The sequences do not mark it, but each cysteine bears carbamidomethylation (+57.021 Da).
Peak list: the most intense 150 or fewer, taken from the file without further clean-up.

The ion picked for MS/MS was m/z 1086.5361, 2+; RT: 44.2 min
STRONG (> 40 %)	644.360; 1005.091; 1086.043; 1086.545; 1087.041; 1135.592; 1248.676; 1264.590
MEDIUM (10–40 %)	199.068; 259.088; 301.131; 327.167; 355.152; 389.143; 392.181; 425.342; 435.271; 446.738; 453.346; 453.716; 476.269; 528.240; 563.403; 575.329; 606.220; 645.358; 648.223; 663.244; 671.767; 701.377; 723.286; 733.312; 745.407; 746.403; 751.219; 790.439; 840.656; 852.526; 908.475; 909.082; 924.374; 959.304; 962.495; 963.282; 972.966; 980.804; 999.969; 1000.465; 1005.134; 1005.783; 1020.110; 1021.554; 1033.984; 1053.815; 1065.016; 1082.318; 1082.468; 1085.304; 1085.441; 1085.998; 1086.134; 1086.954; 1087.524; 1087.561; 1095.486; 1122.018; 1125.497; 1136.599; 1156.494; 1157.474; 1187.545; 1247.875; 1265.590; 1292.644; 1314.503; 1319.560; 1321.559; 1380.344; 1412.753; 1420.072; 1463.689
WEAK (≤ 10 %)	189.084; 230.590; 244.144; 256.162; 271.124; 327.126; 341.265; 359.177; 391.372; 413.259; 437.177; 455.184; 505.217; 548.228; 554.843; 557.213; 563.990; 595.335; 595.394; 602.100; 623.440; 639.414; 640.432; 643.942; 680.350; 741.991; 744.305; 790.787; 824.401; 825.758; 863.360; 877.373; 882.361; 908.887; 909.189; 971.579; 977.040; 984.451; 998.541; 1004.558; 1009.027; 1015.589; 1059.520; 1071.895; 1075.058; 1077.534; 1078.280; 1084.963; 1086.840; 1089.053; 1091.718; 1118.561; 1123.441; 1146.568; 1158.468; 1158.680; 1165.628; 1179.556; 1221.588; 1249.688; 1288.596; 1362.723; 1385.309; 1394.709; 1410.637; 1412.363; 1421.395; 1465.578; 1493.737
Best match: (+43.01)-LSEDCLYLNIYTPADLTK
Estimated probability: 40%
Measured neutral mass: 2171.058 Da
Fragment annotation: 476.269 (y4), 644.360 (y6), 745.407 (y7), 908.475 (y8), 1021.554 (y9), 1135.592 (y10), 1248.676 (y11), 648.223 (b5), 924.374 (b7), 1264.590 (b10), 1118.561 (y10-NH3), 1394.709 (y12-NH3), 999.969 (y17-NH3++), 1410.637 (b11-NH3), 1077.534 (precursor-H2O++), 645.358 (y6 isotope), 746.403 (y7 isotope), 1000.465 (y17-NH3++ isotope), 1136.599 (y10 isotope), 1249.688 (y11 isotope), 1265.590 (b10 isotope)

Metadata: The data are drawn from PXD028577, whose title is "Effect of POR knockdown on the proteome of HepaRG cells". Sample species: Homo sapiens. Recorded for this sample: strain: HepaRG; material: differentiated HepaRG cells. Proteins were subjected to digestion with trypsin. Instrument = 6550 iFunnel Q-TOF LC/MS.